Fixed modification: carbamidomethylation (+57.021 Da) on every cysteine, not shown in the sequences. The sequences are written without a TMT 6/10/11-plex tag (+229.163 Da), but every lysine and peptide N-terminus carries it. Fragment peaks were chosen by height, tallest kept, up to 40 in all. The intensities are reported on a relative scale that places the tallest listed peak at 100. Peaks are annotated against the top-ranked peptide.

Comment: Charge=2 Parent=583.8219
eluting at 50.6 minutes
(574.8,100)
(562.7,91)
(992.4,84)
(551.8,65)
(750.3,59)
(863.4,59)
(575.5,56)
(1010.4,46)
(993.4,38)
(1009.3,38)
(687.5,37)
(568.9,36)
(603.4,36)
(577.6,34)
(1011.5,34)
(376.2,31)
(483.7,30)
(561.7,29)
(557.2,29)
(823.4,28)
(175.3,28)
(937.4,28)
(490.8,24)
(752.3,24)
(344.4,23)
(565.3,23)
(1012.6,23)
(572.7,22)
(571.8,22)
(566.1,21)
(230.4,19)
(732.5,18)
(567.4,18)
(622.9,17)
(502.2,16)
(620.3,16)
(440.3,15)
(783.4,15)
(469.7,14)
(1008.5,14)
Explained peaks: y1 = 175.3, y6 = 752.3, y7 = 823.4, b1 = 344.4, b3 = 502.2, b4 = 603.4, b5 = 750.3, b6 = 863.4, b7 = 992.4, b5-H2O = 732.5, prec-H2O 2+ = 574.8, b7 13C = 993.4
Likeliest peptide: NASTFLER - 99%
Mods: only the fixed ones
Monoisotopic mass: 1165.6294 Da
Precursor mass error: -0.2 ppm
Backbone bonds with an ion: 7 of 7
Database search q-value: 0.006
Protein: Leucine zipper protein 1 (Luzp1, Q8R4U7)
Protein positions: 231-238
Taxon: Mus musculus
Observed mass: 1165.629 Da
Order taken from the database: none

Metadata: The study's record names Homo sapiens and Mus musculus. Recorded for this sample: material: hippocampus; tmt channels: Ubqln2 knockout and wild type littermates mixed; method: TMT10-plex SPS-MS3, Orbitrap Fusion; fraction: 4. Digest: trypsin. Fragmentation | CID. MS2 resolution: low (0.5 m/z tolerance).